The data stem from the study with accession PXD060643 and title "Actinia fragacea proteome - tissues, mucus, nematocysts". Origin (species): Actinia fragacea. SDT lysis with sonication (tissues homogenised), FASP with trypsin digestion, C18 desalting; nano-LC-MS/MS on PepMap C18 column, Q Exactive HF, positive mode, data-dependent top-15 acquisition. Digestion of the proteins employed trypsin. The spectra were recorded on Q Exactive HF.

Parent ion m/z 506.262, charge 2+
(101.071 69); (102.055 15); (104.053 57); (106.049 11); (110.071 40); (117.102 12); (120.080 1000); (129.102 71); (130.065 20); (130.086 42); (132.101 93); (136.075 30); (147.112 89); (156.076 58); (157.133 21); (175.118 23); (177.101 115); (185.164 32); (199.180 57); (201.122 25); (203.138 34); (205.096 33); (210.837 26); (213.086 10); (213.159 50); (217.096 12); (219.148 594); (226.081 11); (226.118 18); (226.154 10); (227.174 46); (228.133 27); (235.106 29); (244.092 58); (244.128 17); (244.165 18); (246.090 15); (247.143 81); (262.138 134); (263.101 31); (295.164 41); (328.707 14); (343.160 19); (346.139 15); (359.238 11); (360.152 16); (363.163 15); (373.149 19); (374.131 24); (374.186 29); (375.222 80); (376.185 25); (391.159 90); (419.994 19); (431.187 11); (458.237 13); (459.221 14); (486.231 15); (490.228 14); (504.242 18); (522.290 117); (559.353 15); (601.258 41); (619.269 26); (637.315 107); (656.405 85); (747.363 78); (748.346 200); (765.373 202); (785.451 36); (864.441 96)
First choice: FVQDFLDK
How sure: 0.99
Formula: C48H70N10O14
Monoisotopic mass: 1010.5073 Da
Intensity explained: 71%
From protein: Protein disulfide-isomerase (LOC116295368, A0A6P8I2E5)
Protein positions: 339-346
Neutral mass: 1010.509 Da
Ion assignments: 101.071 is immonium Q; 120.080 is immonium F; 129.102 is y1-18; 130.086 is y1-17; 147.112 is y1; 219.148 is a2; 228.133 is VQ internal; 235.106 is DF-28 internal; 244.092 is QD internal; 244.128 is y2-18; 247.143 is b2; 262.138 is y2; 263.101 is DF internal; 343.160 is VQD internal; 374.186 is y6-18^2+; 375.222 is y3; 376.185 is DFL internal; 391.159 is QDF internal; 490.228 is b4; 504.242 is QDFL internal; 522.290 is y4; 637.315 is y5; 747.363 is y6-18; 748.346 is y6-17; 765.373 is y6; 864.441 is y7